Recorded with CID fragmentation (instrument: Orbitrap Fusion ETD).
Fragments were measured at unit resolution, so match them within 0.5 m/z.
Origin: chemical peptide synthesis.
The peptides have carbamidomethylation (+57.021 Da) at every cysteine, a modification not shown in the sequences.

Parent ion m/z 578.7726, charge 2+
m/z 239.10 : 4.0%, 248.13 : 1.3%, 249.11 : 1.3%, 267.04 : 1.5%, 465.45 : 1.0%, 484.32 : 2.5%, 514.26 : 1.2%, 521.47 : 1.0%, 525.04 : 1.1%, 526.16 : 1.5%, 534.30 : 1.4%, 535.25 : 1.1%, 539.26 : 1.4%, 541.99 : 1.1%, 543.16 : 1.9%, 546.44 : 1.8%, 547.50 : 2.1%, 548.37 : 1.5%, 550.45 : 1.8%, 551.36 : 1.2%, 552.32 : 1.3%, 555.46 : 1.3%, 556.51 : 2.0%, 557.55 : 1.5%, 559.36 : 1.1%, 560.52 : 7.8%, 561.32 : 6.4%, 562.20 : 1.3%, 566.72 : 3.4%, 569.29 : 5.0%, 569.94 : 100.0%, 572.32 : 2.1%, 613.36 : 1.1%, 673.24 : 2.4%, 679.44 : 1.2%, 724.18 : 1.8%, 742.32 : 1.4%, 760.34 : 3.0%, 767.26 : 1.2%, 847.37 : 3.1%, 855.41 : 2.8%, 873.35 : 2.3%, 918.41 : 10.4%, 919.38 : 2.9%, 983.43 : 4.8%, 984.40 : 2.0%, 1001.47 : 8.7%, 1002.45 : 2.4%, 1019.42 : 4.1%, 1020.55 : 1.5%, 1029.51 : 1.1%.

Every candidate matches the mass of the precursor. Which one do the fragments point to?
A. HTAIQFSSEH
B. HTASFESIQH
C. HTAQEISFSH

Answer: B

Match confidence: near certain, 99%
Labelled peaks: precursor-H2O++ = 569.94 | y8 = 918.41 | b9 = 1001.47 | b9-H2O = 983.43 | y9 = 1019.42 | b2 = 239.10 | y7 = 847.37 | y8 iso1 = 919.38 | b8-H2O = 855.41 | y4 = 484.32 | b6 = 673.24 | b8 = 873.35 | y9 iso1 = 1020.55